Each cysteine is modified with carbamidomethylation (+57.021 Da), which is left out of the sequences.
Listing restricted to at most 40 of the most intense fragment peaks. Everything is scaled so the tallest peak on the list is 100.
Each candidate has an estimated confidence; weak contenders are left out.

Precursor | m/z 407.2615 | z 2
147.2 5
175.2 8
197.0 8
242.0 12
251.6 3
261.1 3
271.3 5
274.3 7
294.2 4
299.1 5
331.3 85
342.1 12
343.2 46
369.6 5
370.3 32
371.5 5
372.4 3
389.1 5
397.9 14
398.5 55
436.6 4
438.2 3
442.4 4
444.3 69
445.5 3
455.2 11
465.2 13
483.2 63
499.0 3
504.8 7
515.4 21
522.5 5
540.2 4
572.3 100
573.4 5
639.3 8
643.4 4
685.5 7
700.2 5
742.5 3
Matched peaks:
m/z 175.2: y1
m/z 242.0: b3
m/z 271.3: a4
m/z 274.3: y2
m/z 331.3: y3
m/z 342.1: a5
m/z 343.2: y7^2
m/z 370.3: b5
m/z 398.5: p-18^2
m/z 444.3: y4
m/z 445.5: y4 isotope
m/z 455.2: a6
m/z 465.2: b6-18
m/z 483.2: b6
m/z 515.4: y5
m/z 522.5: b7-18
m/z 540.2: b7
m/z 572.3: y6
m/z 573.4: y6 isotope
m/z 639.3: b8
m/z 685.5: y7
m/z 742.5: y8
Top hit: AGLGALGVR
ID confidence: 0.99
Mods: none | Elemental formula: C35H64N12O10 | Mass error: +26.5 ppm | Intensity explained: 86% | Bonds covered: 8 of 8 | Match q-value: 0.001 | Residues the ladder does not order: none

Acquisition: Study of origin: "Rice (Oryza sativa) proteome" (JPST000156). Derived from Oryza sativa. Recorded for this sample: material: undifferentiated cultured cells; extract: tryptic digest; fraction: SCX fraction 5. Digestion protease: trypsin. Measured on LTQ Orbitrap. Fragment tolerance: 0.5 m/z.